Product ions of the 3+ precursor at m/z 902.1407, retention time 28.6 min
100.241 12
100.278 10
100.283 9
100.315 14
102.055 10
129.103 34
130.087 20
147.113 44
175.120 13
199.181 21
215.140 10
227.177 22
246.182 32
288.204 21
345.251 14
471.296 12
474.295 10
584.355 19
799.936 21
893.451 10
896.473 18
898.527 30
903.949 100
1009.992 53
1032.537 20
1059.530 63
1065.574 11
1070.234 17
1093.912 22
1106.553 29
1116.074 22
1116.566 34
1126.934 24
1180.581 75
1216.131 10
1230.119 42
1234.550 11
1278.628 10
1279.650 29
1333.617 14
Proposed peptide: EITTIYRNDGVAMRADPDVIEVVK
Match confidence: 90%
Molecular formula: C117H194N32O39S
Error: +3.7 ppm
Protein match: Methyl-coenzyme M reductase subunit gamma (mcrG, Q6LWZ6)
Residues: 216-239
Organism: Methanococcus maripaludis
Precursor neutral mass: 2703.400 Da
Peak annotations: 102.055 a(1), 129.103 y(1)-H2O, 130.087 y(1)-NH3, 147.113 y(1), 215.140 a(2), 246.182 y(2), 345.251 y(3), 474.295 y(4), 799.936 y(15)^2, 896.473 precursor-NH3^3, 898.527 y(8), 903.949 b(16)^2, 1009.992 b(18)^2, 1059.530 b(19)^2, 1106.553 b(9), 1116.074 b(20)^2, 1116.566 b(20)^2 M+1, 1180.581 b(21)^2, 1230.119 b(22)^2, 1279.650 b(23)^2

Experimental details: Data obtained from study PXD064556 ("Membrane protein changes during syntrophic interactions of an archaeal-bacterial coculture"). The study covers Nitratidesulfovibrio vulgaris str. Hildenborough and Methanococcus maripaludis S2. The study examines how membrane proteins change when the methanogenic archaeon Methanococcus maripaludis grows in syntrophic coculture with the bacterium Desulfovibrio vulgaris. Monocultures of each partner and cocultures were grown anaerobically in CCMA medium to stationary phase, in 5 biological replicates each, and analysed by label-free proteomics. Conditions of this sample: material: whole cells; medium: CCMA medium, anaerobic, 37 °C; time: stationary phase. Digest: trypsin. Instrument: Orbitrap Exploris 480, HCD.